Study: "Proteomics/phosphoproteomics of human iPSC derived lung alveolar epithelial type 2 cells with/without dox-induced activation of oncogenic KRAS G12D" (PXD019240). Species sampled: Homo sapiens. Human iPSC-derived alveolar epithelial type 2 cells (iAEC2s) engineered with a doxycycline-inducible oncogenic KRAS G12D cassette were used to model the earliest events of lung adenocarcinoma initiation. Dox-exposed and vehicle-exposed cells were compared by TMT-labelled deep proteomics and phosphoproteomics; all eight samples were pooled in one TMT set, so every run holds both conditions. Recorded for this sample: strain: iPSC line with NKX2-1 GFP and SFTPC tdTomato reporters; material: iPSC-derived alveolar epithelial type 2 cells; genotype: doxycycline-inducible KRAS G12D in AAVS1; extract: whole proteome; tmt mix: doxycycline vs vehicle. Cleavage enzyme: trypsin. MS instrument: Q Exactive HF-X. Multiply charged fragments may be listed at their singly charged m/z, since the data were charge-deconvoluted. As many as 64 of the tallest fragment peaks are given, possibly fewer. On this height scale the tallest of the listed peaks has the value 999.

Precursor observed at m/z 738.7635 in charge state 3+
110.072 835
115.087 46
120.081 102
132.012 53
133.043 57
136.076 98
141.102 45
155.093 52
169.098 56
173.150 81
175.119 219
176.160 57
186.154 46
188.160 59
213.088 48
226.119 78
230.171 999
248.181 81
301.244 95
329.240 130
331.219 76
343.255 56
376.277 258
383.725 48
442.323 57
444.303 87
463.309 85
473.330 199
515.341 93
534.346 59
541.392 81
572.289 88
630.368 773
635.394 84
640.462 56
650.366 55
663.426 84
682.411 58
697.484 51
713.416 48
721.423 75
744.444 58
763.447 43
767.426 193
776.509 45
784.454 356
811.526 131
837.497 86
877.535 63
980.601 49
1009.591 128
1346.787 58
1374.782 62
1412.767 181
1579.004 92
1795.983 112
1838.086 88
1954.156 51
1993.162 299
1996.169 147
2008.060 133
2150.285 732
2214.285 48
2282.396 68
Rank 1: [+229.1629]-M[+15.9949]GSDLK[+229.1629]QGFISSLK[+229.1629]
P(correct): 0.90
PTMs: a TMT 6/10/11-plex tag on the N-terminus, oxidation on M1, a TMT 6/10/11-plex tag on K6 and a TMT 6/10/11-plex tag on K14; Monoisotopic mass: 2213.2698 Da; Precursor error: -0.5 ppm; Protein match: SEC23-interacting protein (SEC23IP, Q9Y6Y8); Location: 866-879; Taxon: Homo sapiens; Measured neutral mass: 2213.269 Da; Residues whose order the peaks leave open: G2-D4, L5-Q7, G8-F9, S11-L13
Fragment matches: cleaved tag = 230.171 | y1 = 376.277 | b10-H2O^2 = 767.426 | Imm-F = 120.081 | y10 = 1579.004 | y13 = 1838.086 | b4-CH4SO = 572.289 | y4 = 663.426 | b9-CH4SO = 1374.782 | y7 = 980.601 | precursor = 2214.285 | y5 = 776.509